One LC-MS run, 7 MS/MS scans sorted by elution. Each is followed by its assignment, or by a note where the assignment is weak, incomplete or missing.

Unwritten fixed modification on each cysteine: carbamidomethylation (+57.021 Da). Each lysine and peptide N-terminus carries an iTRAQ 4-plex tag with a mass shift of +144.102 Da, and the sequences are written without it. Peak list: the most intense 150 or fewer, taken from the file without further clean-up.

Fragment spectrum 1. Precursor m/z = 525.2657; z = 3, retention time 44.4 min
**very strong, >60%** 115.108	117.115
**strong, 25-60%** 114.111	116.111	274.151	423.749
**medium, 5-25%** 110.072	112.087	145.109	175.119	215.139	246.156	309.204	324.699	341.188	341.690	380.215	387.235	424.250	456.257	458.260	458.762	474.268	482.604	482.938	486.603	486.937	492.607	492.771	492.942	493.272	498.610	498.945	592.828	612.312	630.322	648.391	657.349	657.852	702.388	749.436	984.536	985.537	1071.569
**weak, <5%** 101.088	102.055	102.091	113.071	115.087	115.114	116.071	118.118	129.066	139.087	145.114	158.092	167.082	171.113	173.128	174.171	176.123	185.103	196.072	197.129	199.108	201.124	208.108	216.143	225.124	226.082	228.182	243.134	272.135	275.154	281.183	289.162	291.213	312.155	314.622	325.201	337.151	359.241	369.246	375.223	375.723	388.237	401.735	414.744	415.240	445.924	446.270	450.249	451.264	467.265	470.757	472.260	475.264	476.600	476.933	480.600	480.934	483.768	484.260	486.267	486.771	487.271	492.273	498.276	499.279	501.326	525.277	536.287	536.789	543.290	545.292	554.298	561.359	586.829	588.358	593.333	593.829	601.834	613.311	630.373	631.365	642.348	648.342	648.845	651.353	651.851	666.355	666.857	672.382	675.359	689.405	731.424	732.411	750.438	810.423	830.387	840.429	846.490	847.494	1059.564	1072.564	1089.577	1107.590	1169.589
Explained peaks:
y1 175.12
y2 289.16
y3 561.36
y3(2+) 281.18
y4 648.39
y4(2+) 324.70
y5 749.44
y5(2+) 375.22
y6 846.49
y6(2+) 423.75
b1 274.15
b2 387.24
b3 474.27
y1-NH3 158.09
y2-NH3 272.14
y4-NH3 631.37
y5-H2O 731.42
y5-NH3 732.41
y6-H2O(2+) 414.74
y6-NH3(2+) 415.24
y7-H3PO4(2+) 458.26
y9-H3PO4 1089.58
y9-H3PO4(2+) 545.29
y10-H3PO4(2+) 601.83
b3-H2O 456.26
b4-H2O 543.29
b5-H3PO4 630.32
b10-H3PO4(2+) 651.35
a1 246.16
a2 359.24
a3 446.27
prec-H3PO4(3+) 492.61
internal PT-CO 171.11
internal IS-CO 173.13
internal PT 199.11
internal IS 201.12
internal PTSKN 672.38
E immonium 102.06
R-NH3 immonium 112.09
intact tag 145.11
reporter 114.11
reporter 115.11
reporter 115.11
reporter 116.11
reporter 117.12
reporter isotope 118.12
y1 isotope 176.12
b1 isotope 275.15
y4(2+) isotope 325.20
b2 isotope 388.24
y6(2+) isotope 424.25
y7-H3PO4(2+) isotope 458.76
prec-H3PO4(3+) isotope 492.94
prec-H3PO4(3+) 2nd isotope 493.27
b10-H3PO4(2+) isotope 651.85
y5 isotope 750.44
y6 isotope 847.49
Candidate peptides:
- EISSS[Phospho]PTSKNR: 75%
- EISS[Phospho]SPTSKNR: 20%
Observed mass: 1572.775 Da

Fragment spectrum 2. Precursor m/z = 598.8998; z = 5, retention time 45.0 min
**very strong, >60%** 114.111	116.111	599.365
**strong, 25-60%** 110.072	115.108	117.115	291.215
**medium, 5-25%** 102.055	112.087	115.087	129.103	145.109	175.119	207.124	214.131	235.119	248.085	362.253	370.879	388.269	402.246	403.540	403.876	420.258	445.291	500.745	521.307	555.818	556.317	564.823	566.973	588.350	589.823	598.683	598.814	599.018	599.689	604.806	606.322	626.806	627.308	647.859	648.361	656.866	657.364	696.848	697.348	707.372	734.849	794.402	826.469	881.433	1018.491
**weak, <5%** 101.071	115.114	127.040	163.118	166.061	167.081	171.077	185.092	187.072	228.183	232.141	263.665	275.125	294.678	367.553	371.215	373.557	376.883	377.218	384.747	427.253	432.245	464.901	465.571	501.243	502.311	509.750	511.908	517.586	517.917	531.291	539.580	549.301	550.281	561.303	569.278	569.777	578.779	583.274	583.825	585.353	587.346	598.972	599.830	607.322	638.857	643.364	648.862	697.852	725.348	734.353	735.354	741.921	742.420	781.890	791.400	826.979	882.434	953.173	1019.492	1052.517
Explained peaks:
y1 291.22
y2 420.26
y3 549.30
y4 606.32
y5 707.37
y6 794.40
y7 881.43
y8 1018.49
y8(2+) 509.75
y10(2+) 626.81
y13(2+) 734.35
y2-H2O 402.25
y3-H2O 531.29
y8-H2O(2+) 500.75
y9-H2O(2+) 569.28
y13-H2O(2+) 725.35
b3-H3PO4 427.25
b3-H3PO4(2+) 214.13
b4-H3PO4(2+) 263.67
b8-H3PO4(2+) 521.31
b9-H3PO4(2+) 564.82
b9-H2O(2+) 604.81
b11-H3PO4(2+) 656.87
b11-H2O(2+) 696.85
b13-H3PO4(2+) 741.92
internal SP-H2O 167.08
internal SP 185.09
internal GE 187.07
internal PH-CO 207.12
internal PH 235.12
internal HH 275.13
E immonium 102.06
H immonium 110.07
R-NH3 immonium 112.09
intact tag 145.11
reporter 114.11
reporter 115.11
reporter 115.11
reporter 116.11
reporter 117.12
y8-H2O(2+) isotope 501.24
y9-H2O(2+) isotope 569.78
y4 isotope 607.32
y10(2+) isotope 627.31
b11-H3PO4(2+) isotope 657.36
b11-H2O(2+) isotope 697.35
b11-H2O(2+) 2nd isotope 697.85
b13-H3PO4(2+) isotope 742.42
y7 isotope 882.43
y8 isotope 1019.49
Candidate peptides:
- RGS[Phospho]VGEKGSPSLGASPHHSSTGEEK: 98%
Observed mass: 2989.463 Da

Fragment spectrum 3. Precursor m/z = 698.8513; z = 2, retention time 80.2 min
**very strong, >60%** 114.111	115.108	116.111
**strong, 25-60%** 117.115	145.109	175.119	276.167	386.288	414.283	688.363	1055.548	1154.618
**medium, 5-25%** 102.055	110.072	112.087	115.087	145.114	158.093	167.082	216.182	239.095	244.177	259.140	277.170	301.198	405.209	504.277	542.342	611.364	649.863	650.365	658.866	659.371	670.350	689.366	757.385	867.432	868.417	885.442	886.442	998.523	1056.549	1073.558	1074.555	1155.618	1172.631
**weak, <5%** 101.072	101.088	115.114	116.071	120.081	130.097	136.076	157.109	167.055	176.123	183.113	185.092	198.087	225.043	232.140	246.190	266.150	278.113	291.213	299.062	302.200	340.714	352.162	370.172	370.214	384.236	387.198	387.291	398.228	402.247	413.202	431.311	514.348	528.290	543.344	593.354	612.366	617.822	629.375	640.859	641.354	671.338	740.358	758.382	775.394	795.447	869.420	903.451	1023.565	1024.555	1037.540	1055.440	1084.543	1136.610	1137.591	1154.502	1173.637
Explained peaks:
y1 175.12
y2 276.17
y3 405.21
y4 504.28
y6 688.36
b1 244.18
b2 301.20
b3 414.28
b4 542.34
y1-H2O 157.11
y1-NH3 158.09
y2-NH3 259.14
y3-H2O 387.20
y6-H2O 670.35
y6-NH3 671.34
y7-H3PO4 757.39
y8-H3PO4 885.44
y9-H3PO4 998.52
y10-H3PO4 1055.55
b5-H3PO4 611.36
b7-H3PO4 795.45
b9-H3PO4 1023.57
a1 216.18
a3 386.29
a4 514.35
prec-H3PO4(2+) 649.86
internal PS-H2O 167.08
internal PS 185.09
internal PSVE 413.20
Q immonium 101.07
E immonium 102.06
R-NH3 immonium 112.09
intact tag 145.11
reporter 114.11
reporter 115.11
reporter 115.11
reporter 116.11
reporter 117.12
y1 isotope 176.12
y2 isotope 277.17
b2 isotope 302.20
a3 isotope 387.29
b4 isotope 543.34
b5-H3PO4 isotope 612.37
prec-H3PO4(2+) isotope 650.37
y6 isotope 689.37
y7-H3PO4 isotope 758.38
y8-H3PO4 isotope 886.44
y10-H3PO4 isotope 1056.55
Candidate peptides:
- VGLQS[Phospho]PSVETR: 99%
Observed mass: 1395.688 Da

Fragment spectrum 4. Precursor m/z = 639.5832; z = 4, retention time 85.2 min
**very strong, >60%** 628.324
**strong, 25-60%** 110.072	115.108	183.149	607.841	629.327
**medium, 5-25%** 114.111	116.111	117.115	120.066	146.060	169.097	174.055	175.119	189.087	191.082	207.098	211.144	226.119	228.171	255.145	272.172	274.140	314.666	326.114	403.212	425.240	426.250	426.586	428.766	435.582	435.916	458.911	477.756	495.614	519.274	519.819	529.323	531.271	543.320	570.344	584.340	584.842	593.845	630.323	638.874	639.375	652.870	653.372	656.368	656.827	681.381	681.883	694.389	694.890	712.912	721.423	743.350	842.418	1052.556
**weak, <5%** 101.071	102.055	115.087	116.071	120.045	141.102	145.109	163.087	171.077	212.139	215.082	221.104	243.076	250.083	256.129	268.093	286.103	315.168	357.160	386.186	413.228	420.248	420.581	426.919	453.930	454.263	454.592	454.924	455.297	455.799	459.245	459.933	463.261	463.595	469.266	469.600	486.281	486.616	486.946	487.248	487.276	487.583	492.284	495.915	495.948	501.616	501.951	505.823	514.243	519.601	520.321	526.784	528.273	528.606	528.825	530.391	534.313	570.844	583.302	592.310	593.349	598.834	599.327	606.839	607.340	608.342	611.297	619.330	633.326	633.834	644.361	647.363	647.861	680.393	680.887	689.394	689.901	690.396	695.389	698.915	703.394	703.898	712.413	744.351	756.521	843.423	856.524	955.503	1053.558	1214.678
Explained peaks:
y1 175.12
y2 272.17
y3 403.21
y4 531.27
y5 628.32
y5(2+) 314.67
y6 743.35
y7 842.42
y8 955.50
y9 1052.56
y9(2+) 526.78
b2 530.39
b8(2+) 633.33
y2-NH3 255.15
y3-NH3 386.19
y4-NH3 514.24
y5-NH3 611.30
b6-H3PO4(2+) 455.30
b7-H3PO4(2+) 519.82
b8-H3PO4(2+) 584.34
b9-H3PO4(2+) 652.87
b10-H3PO4(2+) 703.39
internal PQM 357.16
internal PLVD 425.24
Q immonium 101.07
E immonium 102.06
H immonium 110.07
intact tag 145.11
reporter 114.11
reporter 115.11
reporter 116.11
reporter 117.12
y5(2+) isotope 315.17
b6-H3PO4(2+) isotope 455.80
b7-H3PO4(2+) isotope 520.32
b8-H3PO4(2+) isotope 584.84
y5 isotope 629.33
b9-H3PO4(2+) isotope 653.37
b10-H3PO4(2+) isotope 703.90
y6 isotope 744.35
y7 isotope 843.42
y9 isotope 1053.56
Candidate peptides:
- LKPRGS[Phospho]EEHTPLVDPQMPR: 99%
Observed mass: 2554.304 Da

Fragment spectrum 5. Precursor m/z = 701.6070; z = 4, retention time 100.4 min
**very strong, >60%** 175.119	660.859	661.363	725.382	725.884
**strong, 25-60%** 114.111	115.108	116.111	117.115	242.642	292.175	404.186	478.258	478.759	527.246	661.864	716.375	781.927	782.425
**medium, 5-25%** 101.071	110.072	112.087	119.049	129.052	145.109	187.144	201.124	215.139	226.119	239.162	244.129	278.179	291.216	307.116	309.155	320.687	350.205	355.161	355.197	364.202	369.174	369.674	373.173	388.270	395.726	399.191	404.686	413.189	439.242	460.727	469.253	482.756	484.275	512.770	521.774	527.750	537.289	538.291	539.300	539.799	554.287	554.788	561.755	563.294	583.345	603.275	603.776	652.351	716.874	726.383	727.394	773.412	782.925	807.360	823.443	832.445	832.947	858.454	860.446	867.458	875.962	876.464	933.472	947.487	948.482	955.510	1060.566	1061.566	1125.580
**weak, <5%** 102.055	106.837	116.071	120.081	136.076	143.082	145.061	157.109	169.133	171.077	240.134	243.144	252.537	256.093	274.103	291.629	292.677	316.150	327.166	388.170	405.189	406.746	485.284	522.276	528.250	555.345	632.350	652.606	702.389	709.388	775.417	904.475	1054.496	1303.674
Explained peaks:
y1 175.12
y4 537.29
y6(2+) 395.73
y7(2+) 439.24
y8(2+) 482.76
y9(2+) 539.30
y11(2+) 632.35
y12(2+) 660.86
y13(2+) 725.38
y14(2+) 781.93
y15(2+) 832.45
y16(2+) 875.96
y17(2+) 933.47
b3(2+) 291.63
b5(2+) 369.67
b6(2+) 413.19
b8(2+) 527.25
y1-H2O 157.11
y6-NH3 773.41
y7-NH3 860.45
y8-NH3 947.49
y9-NH3 1060.57
y12-NH3(2+) 652.35
y13-H2O(2+) 716.38
y15-H2O(2+) 823.44
y16-NH3(2+) 867.46
b3-H3PO4 484.28
b3-H3PO4(2+) 242.64
b4-H3PO4 583.35
b4-H3PO4(2+) 292.18
b5-H3PO4(2+) 320.69
b6-H2O 807.36
b6-H3PO4(2+) 364.20
b6-H2O(2+) 404.19
b7-H2O(2+) 460.73
b8-H3PO4 955.51
b8-H3PO4(2+) 478.26
b9-H3PO4(2+) 521.77
b9-H2O(2+) 561.76
internal GS 145.06
internal TI-CO 187.14
internal SL 201.12
internal TI 215.14
internal VGS-H2O 226.12
internal VGS 244.13
internal EGS-H2O 256.09
internal EGS 274.10
internal SLD 316.15
internal GSLD 373.17
Q immonium 101.07
E immonium 102.06
H immonium 110.07
R-NH3 immonium 112.09
intact tag 145.11
reporter 114.11
reporter 115.11
reporter 116.11
reporter 117.12
b3-H3PO4(2+) isotope 243.14
b4-H3PO4(2+) isotope 292.68
b6-H2O(2+) isotope 404.69
b6-H2O(2+) 2nd isotope 405.19
b8-H3PO4(2+) isotope 478.76
b9-H3PO4(2+) isotope 522.28
b8(2+) isotope 527.75
b8(2+) 2nd isotope 528.25
y4 isotope 538.29
y9(2+) isotope 539.80
y12(2+) isotope 661.36
y12(2+) 2nd isotope 661.86
y13-H2O(2+) isotope 716.87
y13(2+) isotope 725.88
y13(2+) 2nd isotope 726.38
y14(2+) isotope 782.43
y14(2+) 2nd isotope 782.93
y15(2+) isotope 832.95
y16(2+) isotope 876.46
y8-NH3 isotope 948.48
y9-NH3 isotope 1061.57
Candidate peptides:
- RNS[Phospho]VGSLDSTIEGSVISSPRPHQR: 99%
Observed mass: 2802.399 Da

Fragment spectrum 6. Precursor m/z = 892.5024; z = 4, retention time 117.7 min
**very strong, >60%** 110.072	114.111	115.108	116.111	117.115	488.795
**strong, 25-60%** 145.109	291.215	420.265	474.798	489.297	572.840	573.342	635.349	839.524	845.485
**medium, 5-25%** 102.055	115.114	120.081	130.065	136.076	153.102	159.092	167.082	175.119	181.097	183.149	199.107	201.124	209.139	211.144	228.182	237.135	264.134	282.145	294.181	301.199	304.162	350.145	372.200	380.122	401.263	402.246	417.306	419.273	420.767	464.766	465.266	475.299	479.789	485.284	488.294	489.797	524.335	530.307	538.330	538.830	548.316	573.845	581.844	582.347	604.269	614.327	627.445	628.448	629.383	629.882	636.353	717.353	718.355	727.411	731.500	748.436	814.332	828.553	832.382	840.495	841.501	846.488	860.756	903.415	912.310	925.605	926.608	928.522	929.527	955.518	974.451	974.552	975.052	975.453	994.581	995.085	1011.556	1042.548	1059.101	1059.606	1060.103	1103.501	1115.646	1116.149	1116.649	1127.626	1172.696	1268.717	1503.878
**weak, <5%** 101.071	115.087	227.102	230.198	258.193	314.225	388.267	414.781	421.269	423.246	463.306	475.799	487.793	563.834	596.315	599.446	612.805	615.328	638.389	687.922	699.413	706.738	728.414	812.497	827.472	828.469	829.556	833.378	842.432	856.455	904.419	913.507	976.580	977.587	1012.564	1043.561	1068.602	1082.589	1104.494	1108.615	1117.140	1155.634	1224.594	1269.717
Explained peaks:
y1 291.22
y2 419.27
y3 548.32
y4 635.35
y5 748.44
y6 845.49
y6(2+) 423.25
y9 1224.59
y9(2+) 612.81
b1 417.31
b3 627.45
b3(2+) 314.23
b5 839.52
b5(2+) 420.27
b6 976.58
b6(2+) 488.80
b7(2+) 538.33
b8(2+) 581.84
b9(2+) 638.39
b10(2+) 687.92
b11 1503.88
b14(2+) 994.58
b15(2+) 1059.10
b16(2+) 1115.65
y2-H2O 401.26
y2-NH3 402.25
y3-H2O 530.31
y6-H2O 827.47
y7-H3PO4 928.52
y7-H3PO4(2+) 464.77
b6-H2O(2+) 479.79
b8-H2O(2+) 572.84
b9-H2O(2+) 629.38
a3 599.45
internal PT-H2O 181.10
internal PL-CO 183.15
internal PT 199.11
internal SI 201.12
internal HV-CO 209.14
internal PL 211.14
internal EP 227.10
internal HV 237.14
internal PDH 350.15
internal PTT[Phospho] 380.12
internal PKD 485.28
internal EPKD 614.33
internal PKDEI 727.41
internal PKDEIL 840.50
Q immonium 101.07
E immonium 102.06
H immonium 110.07
intact tag 145.11
reporter 114.11
reporter 115.11
reporter 115.11
reporter 116.11
reporter 117.12
b5(2+) isotope 420.77
b5(2+) 2nd isotope 421.27
y7-H3PO4(2+) isotope 465.27
b6(2+) isotope 489.30
b6(2+) 2nd isotope 489.80
b7(2+) isotope 538.83
b8-H2O(2+) isotope 573.34
b8-H2O(2+) 2nd isotope 573.85
b8(2+) isotope 582.35
internal EPKD isotope 615.33
b3 isotope 628.45
b9-H2O(2+) isotope 629.88
y4 isotope 636.35
internal PKDEI isotope 728.41
y6-H2O isotope 828.47
internal PKDEIL isotope 841.50
y6 isotope 846.49
y7-H3PO4 isotope 929.53
b6 isotope 977.59
b14(2+) isotope 995.09
b15(2+) isotope 1059.61
b15(2+) 2nd isotope 1060.10
b16(2+) isotope 1116.15
b16(2+) 2nd isotope 1116.65
Candidate peptides:
- KPLPDHVSIVEPKDEILPTT[Phospho]PISEQK: 90%
Observed mass: 3565.980 Da

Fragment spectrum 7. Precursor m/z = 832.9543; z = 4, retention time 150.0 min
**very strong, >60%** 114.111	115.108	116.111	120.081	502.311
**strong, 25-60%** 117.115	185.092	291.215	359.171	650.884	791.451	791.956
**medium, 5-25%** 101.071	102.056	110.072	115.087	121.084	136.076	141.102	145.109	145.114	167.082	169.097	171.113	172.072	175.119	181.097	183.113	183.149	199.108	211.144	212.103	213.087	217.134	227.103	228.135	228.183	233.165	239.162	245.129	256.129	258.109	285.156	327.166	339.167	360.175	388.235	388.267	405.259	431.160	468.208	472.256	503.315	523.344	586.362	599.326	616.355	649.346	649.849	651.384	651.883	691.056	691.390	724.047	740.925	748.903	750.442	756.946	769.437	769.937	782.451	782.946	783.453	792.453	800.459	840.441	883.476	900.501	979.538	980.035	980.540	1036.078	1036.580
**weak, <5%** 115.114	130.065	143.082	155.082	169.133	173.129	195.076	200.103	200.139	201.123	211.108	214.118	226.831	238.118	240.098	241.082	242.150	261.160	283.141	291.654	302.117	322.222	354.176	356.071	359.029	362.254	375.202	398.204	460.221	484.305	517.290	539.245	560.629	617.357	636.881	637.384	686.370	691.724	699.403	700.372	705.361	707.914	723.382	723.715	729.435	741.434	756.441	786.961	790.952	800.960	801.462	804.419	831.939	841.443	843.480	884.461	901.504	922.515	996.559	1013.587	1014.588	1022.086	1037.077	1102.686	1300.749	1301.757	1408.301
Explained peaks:
y1 291.22
y2 405.26
y3 502.31
y4 616.36
y5 729.44
y6 843.48
y7 900.50
y8 1013.59
b5(2+) 523.34
b6 1102.69
y2-NH3 388.24
y4-NH3 599.33
y7-NH3 883.48
y8-NH3 996.56
b7-H3PO4(2+) 586.36
b8-H3PO4 1300.75
b8-H3PO4(2+) 650.88
b9-H3PO4(2+) 699.40
b11-H3PO4(2+) 800.46
b11-H2O(2+) 840.44
b13-H3PO4(2+) 922.52
b14-H3PO4(2+) 979.54
b15-H3PO4(2+) 1036.08
internal IG 171.11
internal GN 172.07
internal PT-H2O 181.10
internal PT 199.11
internal NL-CO 200.14
internal NP 212.10
internal PF-CO 217.13
internal EP 227.10
internal NL 228.14
internal LF-CO 233.17
internal PF 245.13
internal LF 261.16
internal IGN 285.16
internal PFN 359.17
internal FNL 375.20
internal TPFN 460.22
internal PFNL 472.26
Q immonium 101.07
E immonium 102.06
F immonium 120.08
intact tag 145.11
reporter 114.11
reporter 115.11
reporter 115.11
reporter 116.11
reporter 117.12
F immonium isotope 121.08
internal PFN isotope 360.18
y3 isotope 503.32
y4 isotope 617.36
b8-H3PO4(2+) isotope 651.38
b8-H3PO4(2+) 2nd isotope 651.88
b11-H3PO4(2+) isotope 800.96
b11-H3PO4(2+) 2nd isotope 801.46
y7 isotope 901.50
b14-H3PO4(2+) isotope 980.04
b14-H3PO4(2+) 2nd isotope 980.54
y8 isotope 1014.59
b15-H3PO4(2+) isotope 1036.58
b15-H3PO4(2+) 2nd isotope 1037.08
b8-H3PO4 isotope 1301.76
Candidate peptides:
- KQKVEGS[Phospho]EPTTPFNLFIGNLNPNK: 98%
Observed mass: 3327.788 Da

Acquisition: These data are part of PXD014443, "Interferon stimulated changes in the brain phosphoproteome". Species of origin: Mus musculus. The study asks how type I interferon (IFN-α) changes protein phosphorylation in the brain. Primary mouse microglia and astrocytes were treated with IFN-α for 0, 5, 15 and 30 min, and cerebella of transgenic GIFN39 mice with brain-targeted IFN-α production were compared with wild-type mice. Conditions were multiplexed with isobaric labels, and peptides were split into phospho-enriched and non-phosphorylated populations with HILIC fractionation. Experimental condition: material: primary astrocytes; extract: singly phosphorylated peptides; fraction: 2. For digestion, trypsin was used. Acquisition was done on Q Exactive.